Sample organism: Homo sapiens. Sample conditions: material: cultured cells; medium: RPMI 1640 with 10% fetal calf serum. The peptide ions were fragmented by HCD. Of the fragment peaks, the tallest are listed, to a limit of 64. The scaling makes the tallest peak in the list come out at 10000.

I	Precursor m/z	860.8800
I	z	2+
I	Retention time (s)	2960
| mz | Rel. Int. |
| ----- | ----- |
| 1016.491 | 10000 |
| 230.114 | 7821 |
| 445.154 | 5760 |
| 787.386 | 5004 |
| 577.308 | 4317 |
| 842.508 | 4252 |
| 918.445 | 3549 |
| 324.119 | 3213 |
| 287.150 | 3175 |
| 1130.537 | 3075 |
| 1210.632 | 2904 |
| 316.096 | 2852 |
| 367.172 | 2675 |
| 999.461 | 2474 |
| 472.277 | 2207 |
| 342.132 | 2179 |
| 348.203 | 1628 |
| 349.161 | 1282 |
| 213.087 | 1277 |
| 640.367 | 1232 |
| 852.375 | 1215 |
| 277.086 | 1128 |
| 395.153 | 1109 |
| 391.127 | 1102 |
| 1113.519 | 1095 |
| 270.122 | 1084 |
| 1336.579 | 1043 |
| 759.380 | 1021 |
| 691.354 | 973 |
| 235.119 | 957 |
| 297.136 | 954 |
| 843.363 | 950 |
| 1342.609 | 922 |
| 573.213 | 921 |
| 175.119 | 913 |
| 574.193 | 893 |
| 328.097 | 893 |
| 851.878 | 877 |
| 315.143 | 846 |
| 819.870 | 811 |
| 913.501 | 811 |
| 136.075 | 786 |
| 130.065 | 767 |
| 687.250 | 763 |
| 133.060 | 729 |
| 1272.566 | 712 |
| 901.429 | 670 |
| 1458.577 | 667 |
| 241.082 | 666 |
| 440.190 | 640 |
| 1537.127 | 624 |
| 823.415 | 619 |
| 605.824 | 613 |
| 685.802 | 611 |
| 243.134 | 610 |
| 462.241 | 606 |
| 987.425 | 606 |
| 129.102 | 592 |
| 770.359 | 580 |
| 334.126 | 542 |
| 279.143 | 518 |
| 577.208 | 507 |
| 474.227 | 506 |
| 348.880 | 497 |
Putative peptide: QWM[Oxidation]ENPNNNPIHPN
Est. probability: 0.99
Formula: C73H105N23O24S; Calculated mass: 1719.7424 Da; Error: +1.8 ppm; Share of listed intensity explained: 56%; Bonds covered: 8 of 13; From protein: Aminopeptidase N (ANPEP, P15144); Residues: 778-791; Protein's organism: Homo sapiens; Neutral mass: 1719.745 Da; Order taken from the database: Q1-W2, M3-E4, P6-N8, P10-I11
Ions assigned: y9 = 1016.491, y2 = 230.114, b3-NH3 = 445.154, y5 = 577.308, a2 = 287.150, y10 = 1130.537, y3 = 367.172, y9-NH3 = 999.461, int. PIH = 348.203, y3-H2O = 349.161, y2-NH3 = 213.087, parent-NH3^2 = 852.375, int. M[Oxidation]E = 277.086, int. M[Oxidation]EN = 391.127, y10-NH3 = 1113.519, b11-H2O = 1336.579, y6 = 691.354, int. HP = 235.119, b2-H2O = 297.136, y12-CH4SO = 1342.609, b4-H2O = 573.213, b4-NH3 = 574.193, parent-H2O^2 = 851.878, b2 = 315.143, b5-H2O = 687.250, y1 = 133.060, int. NPNN = 440.190, int. WM[Oxidation]EN = 577.208